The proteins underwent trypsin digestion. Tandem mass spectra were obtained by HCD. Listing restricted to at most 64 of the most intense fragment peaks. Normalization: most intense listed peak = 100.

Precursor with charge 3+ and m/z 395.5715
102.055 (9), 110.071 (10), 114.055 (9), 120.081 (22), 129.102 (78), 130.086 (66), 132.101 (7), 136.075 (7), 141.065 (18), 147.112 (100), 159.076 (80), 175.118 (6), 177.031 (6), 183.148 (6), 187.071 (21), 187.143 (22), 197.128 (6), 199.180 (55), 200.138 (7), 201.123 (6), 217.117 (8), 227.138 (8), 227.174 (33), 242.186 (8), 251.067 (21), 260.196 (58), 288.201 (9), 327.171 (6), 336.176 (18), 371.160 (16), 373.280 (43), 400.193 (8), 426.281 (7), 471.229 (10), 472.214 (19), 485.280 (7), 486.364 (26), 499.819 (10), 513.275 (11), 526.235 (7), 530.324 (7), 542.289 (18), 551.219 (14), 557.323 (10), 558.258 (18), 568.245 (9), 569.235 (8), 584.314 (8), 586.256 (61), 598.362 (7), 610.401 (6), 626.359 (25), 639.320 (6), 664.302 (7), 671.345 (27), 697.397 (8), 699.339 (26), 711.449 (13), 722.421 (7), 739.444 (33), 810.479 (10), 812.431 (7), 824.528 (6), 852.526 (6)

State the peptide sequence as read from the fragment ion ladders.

From precursor m/z 395.5715 and charge 3+, the neutral mass comes to 1183.693 Da.

y series, read from the C-terminus, starting from water plus a proton (19.018):
y1 147.112: +128.094 = K
y2 260.196: +113.084 = L/I
y3 373.280: +113.084 = L/I
y4 486.364: +113.084 = L/I
How far from the last y ion to MH+? 698.34 = a stretch of undetermined residues

b ions, from the N-terminus, starting at a proton (1.007):
b ion 187.071: +186.064 = maybe W, or A + D, or E + G; order not shown
b ion 472.214: +285.143 = maybe E + R, or V + W; order not shown
b ion 586.256: +114.042 = N
b ion 699.339: +113.083 = L/I
b ion 812.431: +113.092 = L/I
Spacing between the final b ion and MH+ minus water: 354.26 = a stretch of undetermined residues

Sequence with mass gaps: <186.064><285.143>NLLLLK. Read L as L or I.

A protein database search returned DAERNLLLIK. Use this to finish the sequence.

186.064: DA, 186.064 by calculation
285.143: ER, 285.144 by calculation
Calculated mass 1183.692 Da; observed 1183.693 Da.

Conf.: 0.99
Peak identities: 147.11 = y1, 159.08 = a2, 129.10 = y1-H2O, 130.09 = y1-NH3, 586.26 = b5, 260.20 = y2, 199.18 = LL-CO internal, 373.28 = y3, 227.17 = LL internal, 671.35 = a6, 699.34 = b6, 486.36 = y4, 187.14 = y3(2+), 187.07 = b2, 472.21 = b4, 558.26 = a5, 513.28 = ERNL internal, 499.82 = y8(2+), 471.23 = AERN internal, 102.06 = immonium E, 568.25 = b5-H2O, 400.19 = ERN internal, 242.19 = y2-H2O, 569.24 = b5-NH3, 812.43 = b7